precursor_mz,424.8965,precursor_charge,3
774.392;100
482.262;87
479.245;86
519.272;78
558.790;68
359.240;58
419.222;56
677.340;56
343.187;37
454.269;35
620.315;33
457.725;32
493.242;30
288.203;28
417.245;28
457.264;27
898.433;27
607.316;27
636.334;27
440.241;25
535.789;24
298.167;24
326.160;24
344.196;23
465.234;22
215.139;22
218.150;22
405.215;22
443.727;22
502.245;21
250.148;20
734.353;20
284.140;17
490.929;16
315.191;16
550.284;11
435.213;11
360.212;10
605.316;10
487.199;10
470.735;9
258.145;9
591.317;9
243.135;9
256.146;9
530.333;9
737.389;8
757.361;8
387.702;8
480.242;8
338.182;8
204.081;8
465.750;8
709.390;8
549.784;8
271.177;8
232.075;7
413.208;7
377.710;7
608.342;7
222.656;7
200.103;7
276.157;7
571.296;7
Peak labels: 204.08 (int C[Carbamidomethyl]A-CO), 232.08 (int C[Carbamidomethyl]A), 250.15 (b3++), 271.18 (y2-NH3), 288.20 (y2), 315.19 (a2), 326.16 (b2-NH3), 343.19 (b2), 359.24 (y3), 377.71 (b6++), 387.70 (y7++), 419.22 (p-NH3+++), 440.24 (int WRP), 457.73 (b7++), 465.75 (y8++), 482.26 (b3-NH3), 487.20 (int PGTC[Carbamidomethyl]A), 493.24 (b8++), 502.25 (y4-NH3), 519.27 (y4), 549.78 (b9++), 558.79 (y9++), 620.32 (y5), 636.33 (b5-NH3), 677.34 (y6), 737.39 (b6-NH3), 757.36 (y7-NH3), 774.39 (y7)
Plausible peptides:
1) RWRPGTC[Carbamidomethyl]AIR: almost certain, 99%
Modifications: carbamidomethylation on C7
Calculated mass: 1271.6669 Da
Matched intensity: 58%
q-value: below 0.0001
Precursor neutral mass: 1271.668 Da

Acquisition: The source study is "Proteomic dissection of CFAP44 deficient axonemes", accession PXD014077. This one is from Leishmania mexicana MHOM/GT/2001/U1103. The proteins underwent trypsin digestion. The spectra come from Q Exactive, and fragmentation was by HCD.